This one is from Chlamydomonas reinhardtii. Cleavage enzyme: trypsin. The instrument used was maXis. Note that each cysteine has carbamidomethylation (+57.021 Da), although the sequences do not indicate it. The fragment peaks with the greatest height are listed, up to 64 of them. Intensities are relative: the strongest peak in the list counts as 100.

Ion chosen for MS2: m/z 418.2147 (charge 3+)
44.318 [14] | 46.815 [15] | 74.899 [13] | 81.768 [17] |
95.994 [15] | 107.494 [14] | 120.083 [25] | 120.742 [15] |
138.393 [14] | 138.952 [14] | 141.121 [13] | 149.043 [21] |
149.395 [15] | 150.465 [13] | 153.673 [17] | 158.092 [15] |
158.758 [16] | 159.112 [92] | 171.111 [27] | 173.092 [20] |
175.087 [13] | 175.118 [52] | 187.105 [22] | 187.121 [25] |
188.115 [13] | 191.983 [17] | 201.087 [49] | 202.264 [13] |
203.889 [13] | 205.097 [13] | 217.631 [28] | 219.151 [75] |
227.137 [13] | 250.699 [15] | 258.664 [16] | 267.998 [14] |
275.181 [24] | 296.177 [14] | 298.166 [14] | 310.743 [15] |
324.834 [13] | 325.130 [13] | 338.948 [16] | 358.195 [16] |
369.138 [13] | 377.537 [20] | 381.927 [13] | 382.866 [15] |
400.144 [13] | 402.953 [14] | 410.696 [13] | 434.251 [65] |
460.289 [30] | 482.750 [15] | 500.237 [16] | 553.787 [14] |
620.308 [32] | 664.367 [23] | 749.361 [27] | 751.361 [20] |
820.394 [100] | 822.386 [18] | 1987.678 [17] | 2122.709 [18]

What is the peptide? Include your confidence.
FVSVAEADMKR
Probability correct: 98%
Alternative assignments: n/a

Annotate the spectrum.
175.118 y1; 434.251 y3; 217.631 y3 2+; 620.308 y5; 749.361 y6; 820.394 y7; 410.696 y7 2+; 158.092 y1-NH3; 219.151 a2; 120.083 immonium F

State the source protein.
Nucleolar protein 56 (CHLRE_12g525200v5, A0A2K3D4E7), residues 135 to 145.

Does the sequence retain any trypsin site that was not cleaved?
The sequence shows 1: after K10.